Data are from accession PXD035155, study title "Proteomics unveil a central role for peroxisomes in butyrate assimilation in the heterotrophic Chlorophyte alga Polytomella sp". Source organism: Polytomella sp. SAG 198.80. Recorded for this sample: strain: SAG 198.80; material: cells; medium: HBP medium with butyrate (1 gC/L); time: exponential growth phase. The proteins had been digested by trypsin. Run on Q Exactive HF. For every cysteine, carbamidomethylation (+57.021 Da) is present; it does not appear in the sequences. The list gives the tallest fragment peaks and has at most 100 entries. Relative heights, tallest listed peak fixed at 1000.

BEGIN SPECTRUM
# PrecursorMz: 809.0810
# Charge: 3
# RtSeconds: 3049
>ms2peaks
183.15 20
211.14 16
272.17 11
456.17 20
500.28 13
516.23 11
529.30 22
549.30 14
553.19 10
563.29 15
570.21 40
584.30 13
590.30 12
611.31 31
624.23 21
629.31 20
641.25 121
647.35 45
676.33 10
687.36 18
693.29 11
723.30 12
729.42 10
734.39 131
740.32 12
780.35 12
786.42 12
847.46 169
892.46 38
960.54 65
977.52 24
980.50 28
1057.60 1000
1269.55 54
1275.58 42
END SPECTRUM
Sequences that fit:
#1 LTEDGLPEGGDNAVPIISFEVPR (probable, 90%)
Modifications: none
Share of listed intensity explained: 78%
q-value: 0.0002
Protein: Eukaryotic translation initiation factor 3 subunit I (PPAR00522_LOCUS12993, A0A7S0V0Y0)
Location: 127-149
Neutral mass: 2424.221 Da
Order not fixed by the main ion series: L1-G5, P7-A13, E20-V21, P22-R23
Labelled peaks: y9 (1057.60); y7 (847.46); y6 (734.39); y8 (960.54); b13 (1269.55); y5 (647.35); int. PEGGDN (570.21); b6-H2O (611.31); y9++ (529.30); b6 (629.31); int. LP-CO (183.15); int. LP (211.14); y4 (500.28); b5 (516.23); y2 (272.17)